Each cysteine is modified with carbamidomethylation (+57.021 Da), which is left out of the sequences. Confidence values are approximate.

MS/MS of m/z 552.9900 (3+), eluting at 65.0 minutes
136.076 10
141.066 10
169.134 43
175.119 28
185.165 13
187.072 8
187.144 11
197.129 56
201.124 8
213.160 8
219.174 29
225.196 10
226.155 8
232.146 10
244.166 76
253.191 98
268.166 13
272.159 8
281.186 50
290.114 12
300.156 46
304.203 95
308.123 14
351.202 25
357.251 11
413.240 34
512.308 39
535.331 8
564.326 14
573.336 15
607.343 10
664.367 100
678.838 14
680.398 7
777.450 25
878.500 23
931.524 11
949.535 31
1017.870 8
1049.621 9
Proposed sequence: ADILVPVATLGSYLPK, 99%
Modifications: none | Calculated mass: 1655.9498 Da | Explained intensity: 60% | Backbone bonds with an ion: 11 of 15 | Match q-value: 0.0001
Marked peaks: {"244.166": "y2", "357.251": "y3", "607.343": "y5", "664.367": "y6", "777.450": "y7", "878.500": "y8", "949.535": "y9", "573.336": "y11^2+", "187.072": "b2", "300.156": "b3", "413.240": "b4", "512.308": "b5", "226.155": "y2-18", "931.524": "y9-18", "564.326": "y11-18^2+", "272.159": "a3", "169.134": "internal VP-28", "185.165": "internal LV-28", "197.129": "internal VP", "213.160": "internal LV", "268.166": "internal PVA", "290.114": "internal GSY-18", "308.123": "internal GSY", "136.076": "imm Y"}

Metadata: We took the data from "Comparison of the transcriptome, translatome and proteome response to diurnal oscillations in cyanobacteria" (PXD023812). Biological source: Synechocystis sp. PCC 6803 substr. GT-I. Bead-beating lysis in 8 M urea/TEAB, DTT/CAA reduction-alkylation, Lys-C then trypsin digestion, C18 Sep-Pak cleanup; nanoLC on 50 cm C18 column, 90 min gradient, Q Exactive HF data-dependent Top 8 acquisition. Recorded for this sample: strain: PCC 6803 substrain GT-I; material: cells; medium: BG-11; setting: turbidostat photobioreactor, artificial day-night light regime, 7% CO2. Digestion enzyme: trypsin. Measured on Q Exactive HF (HCD).